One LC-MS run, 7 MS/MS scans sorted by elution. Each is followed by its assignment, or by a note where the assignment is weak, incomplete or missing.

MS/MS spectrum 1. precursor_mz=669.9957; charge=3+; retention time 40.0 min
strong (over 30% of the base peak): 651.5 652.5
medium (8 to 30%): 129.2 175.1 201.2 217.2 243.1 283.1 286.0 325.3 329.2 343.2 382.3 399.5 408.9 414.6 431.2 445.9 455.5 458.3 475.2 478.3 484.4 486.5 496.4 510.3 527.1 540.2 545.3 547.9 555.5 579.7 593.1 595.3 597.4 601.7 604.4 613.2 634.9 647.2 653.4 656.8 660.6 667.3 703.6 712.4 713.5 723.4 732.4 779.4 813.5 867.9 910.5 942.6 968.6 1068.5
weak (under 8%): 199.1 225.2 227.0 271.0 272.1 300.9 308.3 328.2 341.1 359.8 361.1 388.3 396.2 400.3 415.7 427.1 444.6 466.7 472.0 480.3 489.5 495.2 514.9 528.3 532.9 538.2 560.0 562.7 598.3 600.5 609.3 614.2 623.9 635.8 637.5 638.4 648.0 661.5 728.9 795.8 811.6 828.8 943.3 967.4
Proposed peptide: VTDTQPGQLTGPTN(deam)GPNGPR
Posterior probability: 90%
Could also be: VTDTQPGQLTGPTNGPN(deam)GPR (prob. 5%)
Modifications: deamidation on N14
Fragment assignments for the leading candidate:
175.1  y1
329.2  y3
597.4  y6
712.4  y7
813.5  y8
910.5  y9
967.4  y10
484.4  y10²⁺
1068.5  y11
732.4  y15²⁺
201.2  b2
545.3  b5

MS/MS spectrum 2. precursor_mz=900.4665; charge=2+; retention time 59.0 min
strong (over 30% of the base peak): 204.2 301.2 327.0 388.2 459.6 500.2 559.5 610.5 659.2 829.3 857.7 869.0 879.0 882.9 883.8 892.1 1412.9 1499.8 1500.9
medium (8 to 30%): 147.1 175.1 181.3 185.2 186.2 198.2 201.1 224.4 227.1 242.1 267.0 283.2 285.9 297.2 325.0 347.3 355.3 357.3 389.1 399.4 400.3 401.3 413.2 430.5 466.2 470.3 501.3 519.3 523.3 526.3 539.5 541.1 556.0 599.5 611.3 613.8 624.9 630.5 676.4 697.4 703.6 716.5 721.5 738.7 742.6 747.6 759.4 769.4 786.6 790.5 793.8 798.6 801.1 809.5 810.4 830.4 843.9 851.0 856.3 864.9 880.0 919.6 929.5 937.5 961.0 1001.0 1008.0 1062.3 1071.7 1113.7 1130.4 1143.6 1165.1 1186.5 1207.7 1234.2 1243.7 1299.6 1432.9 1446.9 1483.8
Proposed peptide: unknown

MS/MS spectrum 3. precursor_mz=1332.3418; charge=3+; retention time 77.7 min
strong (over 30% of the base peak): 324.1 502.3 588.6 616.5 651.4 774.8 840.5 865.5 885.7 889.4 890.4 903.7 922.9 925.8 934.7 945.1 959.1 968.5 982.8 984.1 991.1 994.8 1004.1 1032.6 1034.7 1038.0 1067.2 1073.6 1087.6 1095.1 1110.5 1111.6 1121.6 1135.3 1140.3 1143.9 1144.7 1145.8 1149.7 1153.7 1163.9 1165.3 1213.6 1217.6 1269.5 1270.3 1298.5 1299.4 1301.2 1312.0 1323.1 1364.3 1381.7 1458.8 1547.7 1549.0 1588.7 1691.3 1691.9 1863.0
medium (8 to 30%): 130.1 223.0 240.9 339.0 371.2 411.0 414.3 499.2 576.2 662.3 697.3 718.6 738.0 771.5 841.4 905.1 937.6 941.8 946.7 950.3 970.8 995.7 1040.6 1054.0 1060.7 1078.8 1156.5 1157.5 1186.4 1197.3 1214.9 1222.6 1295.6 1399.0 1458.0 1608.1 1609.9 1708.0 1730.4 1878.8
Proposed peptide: TVAVYSDADRDAVHVAMADEAVHIGPAPAAQSYLLIEK at M+1
Posterior probability: 30%
Could also be: none found
Fragment assignments:
502.3  y4
865.5  y7
1458.0  y14
1708.0  y16
1004.1  y19²⁺
934.7  y27³⁺
1458.8  y28²⁺
1298.5  y37³⁺
371.2  b4
994.8  b19²⁺
1143.9  b22²⁺
1269.5  b24²⁺
1381.7  b27²⁺
130.1  y1-NH3

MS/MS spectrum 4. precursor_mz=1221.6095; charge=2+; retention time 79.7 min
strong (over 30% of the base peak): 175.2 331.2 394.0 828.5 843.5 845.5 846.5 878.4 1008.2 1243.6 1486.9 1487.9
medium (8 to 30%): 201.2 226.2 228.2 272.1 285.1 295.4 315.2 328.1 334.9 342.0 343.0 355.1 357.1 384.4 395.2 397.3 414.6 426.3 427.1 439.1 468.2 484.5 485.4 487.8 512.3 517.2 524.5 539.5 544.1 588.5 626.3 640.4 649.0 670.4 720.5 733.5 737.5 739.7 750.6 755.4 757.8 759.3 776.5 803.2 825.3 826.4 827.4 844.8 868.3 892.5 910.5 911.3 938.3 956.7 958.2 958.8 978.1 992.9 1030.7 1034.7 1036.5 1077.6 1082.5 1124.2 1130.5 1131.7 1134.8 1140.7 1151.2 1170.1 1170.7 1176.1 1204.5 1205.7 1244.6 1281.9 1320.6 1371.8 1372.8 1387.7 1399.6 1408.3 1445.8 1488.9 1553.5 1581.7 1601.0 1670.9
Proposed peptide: GDVQGSVEAIN(deam)GALTALGNDEVGVR
Posterior probability: 85%
Could also be: GDVQGSVEAINGALTALGN(deam)DEVGVR (prob. 10%)
Modifications: deamidation on N11; Protein match: Translation initiation factor IF-2 (infB, A0A2N9AQR3); Organism: Methylorubrum extorquens
Fragment assignments for the leading candidate:
175.2  y1
331.2  y3
845.5  y8
1130.5  y11
1243.6  y12
1371.8  y14
1486.9  y15
1670.9  y17
272.1  b3
843.5  b9
439.1  b5-H2O
626.3  b7-NH3
755.4  b8-NH3
825.3  b9-H2O
1244.6  y12+i
1372.8  y14+i

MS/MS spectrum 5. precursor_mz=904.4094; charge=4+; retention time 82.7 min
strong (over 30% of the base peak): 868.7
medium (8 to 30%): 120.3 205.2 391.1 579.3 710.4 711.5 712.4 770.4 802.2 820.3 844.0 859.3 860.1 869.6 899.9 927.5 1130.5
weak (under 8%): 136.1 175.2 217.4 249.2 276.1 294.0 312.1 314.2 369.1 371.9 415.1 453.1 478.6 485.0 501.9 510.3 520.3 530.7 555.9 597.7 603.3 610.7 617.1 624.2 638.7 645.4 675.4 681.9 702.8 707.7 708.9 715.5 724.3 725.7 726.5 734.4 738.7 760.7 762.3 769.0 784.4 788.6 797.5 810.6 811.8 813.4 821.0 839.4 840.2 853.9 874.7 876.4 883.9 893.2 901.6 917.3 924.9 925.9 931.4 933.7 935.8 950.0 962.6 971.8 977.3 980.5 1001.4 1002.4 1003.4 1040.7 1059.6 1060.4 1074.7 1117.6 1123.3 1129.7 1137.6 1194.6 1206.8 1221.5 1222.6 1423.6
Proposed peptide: FGADPYHTGFQLDSTELPTN(deam)GFTDYEGGNLGHR
Posterior probability: 85%
Could also be: none found
Modifications: deamidation on N20; Protein match: Glutamine synthetase (glnA, A0A1S1P5A7); Organism: Methylorubrum extorquens
Fragment assignments:
175.2  y1
312.1  y2
369.1  y3
710.4  y7
839.4  y8
1002.4  y9
1117.6  y10
820.3  y15²⁺
868.7  y16²⁺
205.2  b2
276.1  b3
391.1  b4
1221.5  b11
883.9  b16²⁺
859.3  y16-H2O²⁺
770.4  b7-H2O
579.3  y5-NH3 or y16³⁺
899.9  prec-H2O⁴⁺
120.3  F immonium
136.1  Y immonium
711.5  y7+i
1003.4  y9+i
1222.6  b11+i

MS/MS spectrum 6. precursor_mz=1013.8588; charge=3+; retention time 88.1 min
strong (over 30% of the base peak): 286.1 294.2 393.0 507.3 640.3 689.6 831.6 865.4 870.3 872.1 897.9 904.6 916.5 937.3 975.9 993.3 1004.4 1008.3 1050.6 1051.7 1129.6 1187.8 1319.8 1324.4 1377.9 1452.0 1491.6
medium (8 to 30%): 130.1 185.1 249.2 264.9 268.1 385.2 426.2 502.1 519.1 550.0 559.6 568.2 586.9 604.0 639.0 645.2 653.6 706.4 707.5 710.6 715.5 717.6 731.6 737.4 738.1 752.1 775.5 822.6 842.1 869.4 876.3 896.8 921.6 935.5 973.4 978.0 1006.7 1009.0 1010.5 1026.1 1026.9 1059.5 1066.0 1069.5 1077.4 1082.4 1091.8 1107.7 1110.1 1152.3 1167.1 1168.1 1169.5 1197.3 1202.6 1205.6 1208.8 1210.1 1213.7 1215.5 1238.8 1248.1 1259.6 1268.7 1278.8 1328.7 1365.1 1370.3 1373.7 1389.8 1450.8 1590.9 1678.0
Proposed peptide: N(deam)GIVYTLDRTDGALVSANKLDDTVNVFK
Posterior probability: 95%
Could also be: none found
Modifications: deamidation on N1
Fragment assignments:
294.2  y2
393.0  y3
507.3  y4
822.6  y7
937.3  y8
1050.6  y9
1450.8  y13
775.5  y14²⁺
1004.4  y19²⁺
1082.4  y20²⁺
1328.7  y24²⁺
1377.9  y25²⁺
975.9  y27³⁺
286.1  b3
385.2  b4
689.6  b13²⁺
1167.1  b22²⁺
1324.4  b25²⁺
1373.7  b26²⁺
916.5  b26³⁺
130.1  y1-NH3
268.1  b3-H2O
865.4  b17-H2O²⁺
1208.8  b23-H2O²⁺
831.6  y23³⁺ or y15²⁺
1008.3  prec-H2O³⁺

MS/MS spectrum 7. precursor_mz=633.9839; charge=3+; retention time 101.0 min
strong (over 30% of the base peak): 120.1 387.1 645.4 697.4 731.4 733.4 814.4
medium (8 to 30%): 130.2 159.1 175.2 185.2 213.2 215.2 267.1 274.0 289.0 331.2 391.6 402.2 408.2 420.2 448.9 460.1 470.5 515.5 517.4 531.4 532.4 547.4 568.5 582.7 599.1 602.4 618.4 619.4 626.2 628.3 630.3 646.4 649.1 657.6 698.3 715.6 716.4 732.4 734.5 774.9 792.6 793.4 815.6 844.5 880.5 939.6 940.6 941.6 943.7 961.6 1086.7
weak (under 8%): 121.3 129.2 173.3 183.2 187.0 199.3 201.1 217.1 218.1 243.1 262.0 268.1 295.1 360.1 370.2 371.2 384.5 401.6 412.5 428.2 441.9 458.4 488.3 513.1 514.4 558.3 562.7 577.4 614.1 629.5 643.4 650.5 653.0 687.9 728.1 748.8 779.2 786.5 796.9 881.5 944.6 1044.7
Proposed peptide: (carb)-RAEDLSVFFFNEINR
Posterior probability: 80%
Could also be: none found
Fragment assignments:
175.2  y1
402.2  y3
531.4  y4
645.4  y5
792.6  y6
939.6  y7
470.5  y7²⁺
1086.7  y8
715.6  b6
814.4  b7
961.6  b8
514.4  y4-NH3
697.4  b6-H2O
120.1  F immonium
646.4  y5+i
698.3  b6-H2O+i
793.4  y6+i

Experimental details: Organism of origin: Methylorubrum extorquens PA1. Sample conditions: strain: PA1; material: bacterial cells. Proteolysis: trypsin. Setup: Orbitrap Fusion, HCD. Fragment masses are of low resolution, good to about 0.5 m/z.